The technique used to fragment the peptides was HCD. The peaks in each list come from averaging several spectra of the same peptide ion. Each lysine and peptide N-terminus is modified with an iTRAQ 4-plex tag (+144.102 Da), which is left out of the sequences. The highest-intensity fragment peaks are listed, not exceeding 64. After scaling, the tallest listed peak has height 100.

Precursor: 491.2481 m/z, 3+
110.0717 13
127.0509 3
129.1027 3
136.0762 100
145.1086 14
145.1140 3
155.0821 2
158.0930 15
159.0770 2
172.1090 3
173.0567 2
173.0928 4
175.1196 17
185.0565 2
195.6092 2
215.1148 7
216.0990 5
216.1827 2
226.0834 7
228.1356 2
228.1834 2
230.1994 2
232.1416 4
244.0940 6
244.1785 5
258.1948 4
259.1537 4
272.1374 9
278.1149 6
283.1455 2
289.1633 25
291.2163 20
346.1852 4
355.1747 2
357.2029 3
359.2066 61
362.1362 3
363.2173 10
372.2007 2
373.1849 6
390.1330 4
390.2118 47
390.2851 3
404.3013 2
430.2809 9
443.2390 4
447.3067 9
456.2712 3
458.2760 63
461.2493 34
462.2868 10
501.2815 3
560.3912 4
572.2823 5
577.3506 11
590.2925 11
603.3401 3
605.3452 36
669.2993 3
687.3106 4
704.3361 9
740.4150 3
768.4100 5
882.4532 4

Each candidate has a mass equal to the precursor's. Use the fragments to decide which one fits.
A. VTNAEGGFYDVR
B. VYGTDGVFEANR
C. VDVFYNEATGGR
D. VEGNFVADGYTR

VDVFYNEATGGR, candidate C. The b and y ions that match come to 2 for A, 3 for B, 14 for C and 2 for D.

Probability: 99%
Annotated peaks:
136.0762,Y immonium
145.1086,intact tag
155.0821,internal AT-H2O
158.0930,y1-NH3+
159.0770,internal TG
173.0928,internal AT
175.1196,y1+
195.6092,y4++
215.1148,y2-NH3+
216.0990,internal TGG
216.1827,a1+
226.0834,internal NE-H2O
232.1416,y2+
244.0940,internal NE
244.1785,b1+
272.1374,y3-NH3+
278.1149,internal YN
289.1633,y3+
359.2066,b2+
372.2007,y4-H2O+
373.1849,y4-NH3+
390.2118,y4+
430.2809,a3+
443.2390,y5-H2O+
458.2760,b3+
461.2493,y5+
572.2823,y6-H2O+
577.3506,a4+
590.2925,y6+
605.3452,b4+
687.3106,y7-NH3+
704.3361,y7+
740.4150,a5+
768.4100,b5+
882.4532,b6+